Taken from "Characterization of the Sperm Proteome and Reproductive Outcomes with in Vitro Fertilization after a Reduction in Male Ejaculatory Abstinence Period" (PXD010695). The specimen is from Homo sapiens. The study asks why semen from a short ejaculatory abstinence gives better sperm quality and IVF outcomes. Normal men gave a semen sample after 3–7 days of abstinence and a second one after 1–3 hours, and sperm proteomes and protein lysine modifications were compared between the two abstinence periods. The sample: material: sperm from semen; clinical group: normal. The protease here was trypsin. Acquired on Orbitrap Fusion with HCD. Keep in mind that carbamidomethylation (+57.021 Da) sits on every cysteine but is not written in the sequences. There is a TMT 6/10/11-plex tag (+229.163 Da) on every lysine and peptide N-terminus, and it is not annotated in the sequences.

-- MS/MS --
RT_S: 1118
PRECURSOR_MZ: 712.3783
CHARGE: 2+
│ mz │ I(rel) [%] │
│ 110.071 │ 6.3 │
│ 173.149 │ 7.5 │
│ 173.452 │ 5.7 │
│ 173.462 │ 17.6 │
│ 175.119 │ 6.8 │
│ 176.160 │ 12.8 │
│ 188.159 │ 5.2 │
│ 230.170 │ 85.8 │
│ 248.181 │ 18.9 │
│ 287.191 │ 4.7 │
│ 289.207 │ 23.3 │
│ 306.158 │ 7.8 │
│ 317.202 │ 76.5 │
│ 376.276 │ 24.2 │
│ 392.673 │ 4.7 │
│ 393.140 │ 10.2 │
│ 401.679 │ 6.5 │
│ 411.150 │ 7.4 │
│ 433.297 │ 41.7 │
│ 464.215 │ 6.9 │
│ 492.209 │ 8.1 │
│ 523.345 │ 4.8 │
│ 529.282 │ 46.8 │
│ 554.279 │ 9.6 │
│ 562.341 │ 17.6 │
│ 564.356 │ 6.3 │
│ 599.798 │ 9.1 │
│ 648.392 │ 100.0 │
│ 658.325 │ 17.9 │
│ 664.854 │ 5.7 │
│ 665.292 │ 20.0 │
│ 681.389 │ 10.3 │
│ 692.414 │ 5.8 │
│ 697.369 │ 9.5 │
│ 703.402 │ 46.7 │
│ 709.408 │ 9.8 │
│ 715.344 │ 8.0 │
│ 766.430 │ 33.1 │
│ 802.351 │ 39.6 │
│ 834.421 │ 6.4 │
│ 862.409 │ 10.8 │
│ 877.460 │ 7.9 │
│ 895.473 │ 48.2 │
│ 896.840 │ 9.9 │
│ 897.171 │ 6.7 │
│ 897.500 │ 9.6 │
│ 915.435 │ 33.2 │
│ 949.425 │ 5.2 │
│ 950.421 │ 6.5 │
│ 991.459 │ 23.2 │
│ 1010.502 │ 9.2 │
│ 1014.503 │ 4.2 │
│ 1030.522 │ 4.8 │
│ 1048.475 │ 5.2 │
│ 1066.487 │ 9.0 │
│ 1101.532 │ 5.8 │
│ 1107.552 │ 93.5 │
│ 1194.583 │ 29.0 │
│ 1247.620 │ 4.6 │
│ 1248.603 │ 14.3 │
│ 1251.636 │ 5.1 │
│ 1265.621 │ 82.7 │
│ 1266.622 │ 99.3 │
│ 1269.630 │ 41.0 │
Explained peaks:
whole tag: 230.170
a1: 289.207
b1: 317.202
y1: 376.276
y2: 433.297
b3: 529.282
y8^2: 554.279
y3: 562.341
b4: 658.325
y4: 709.408
b5: 715.344
y5: 766.430
a6: 834.421
b6: 862.409
y6-H2O: 877.460
y6: 895.473
b7: 991.459
y7: 1010.502
b8: 1048.475
y8: 1107.552
What it could be:
1. SPDEGFEGK, confident, 99%
Modified residues: only the fixed ones; Molecular formula: C57[13C]8H100N12[15N]2O21; Calculated mass: 1422.7397 Da; Precursor mass error: +1.7 ppm; Intensity explained: 44%; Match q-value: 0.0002; Order taken from the database: none